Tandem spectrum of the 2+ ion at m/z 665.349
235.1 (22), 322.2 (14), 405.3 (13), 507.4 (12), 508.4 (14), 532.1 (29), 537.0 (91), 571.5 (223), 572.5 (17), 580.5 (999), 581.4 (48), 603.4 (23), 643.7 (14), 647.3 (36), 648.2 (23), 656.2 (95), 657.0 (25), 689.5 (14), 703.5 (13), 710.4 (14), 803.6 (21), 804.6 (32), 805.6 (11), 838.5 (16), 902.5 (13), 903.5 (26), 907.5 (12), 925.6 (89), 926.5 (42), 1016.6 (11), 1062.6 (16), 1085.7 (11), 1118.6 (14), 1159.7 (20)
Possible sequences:
#1 GIPHSQTFSSIR	very likely
Modified residues: none | Monoisotopic mass: 1328.6837 Da | Intensity explained: 75% | Cleavages seen: 3 of 11 | Protein match: SLAIN motif-containing protein 1 (SLAIN1, Q8ND83) | Residues: 348-359 | Measured neutral mass: 1328.683 Da
Annotated peaks: y8 (925.6) | y9++ (532.1) | y10 (1159.7) | y10++ (580.5) | b4 (405.3) | y8-H2O (907.5) | y10-H2O++ (571.5) | b6-NH3 (603.4) | parent-H2O++ (656.2) | y8 isotope (926.5)

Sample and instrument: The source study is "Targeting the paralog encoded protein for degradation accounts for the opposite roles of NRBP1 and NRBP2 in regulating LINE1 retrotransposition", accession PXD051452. Biological source: Homo sapiens. The digest was prepared with trypsin. Fragment tolerance: 0.5 m/z.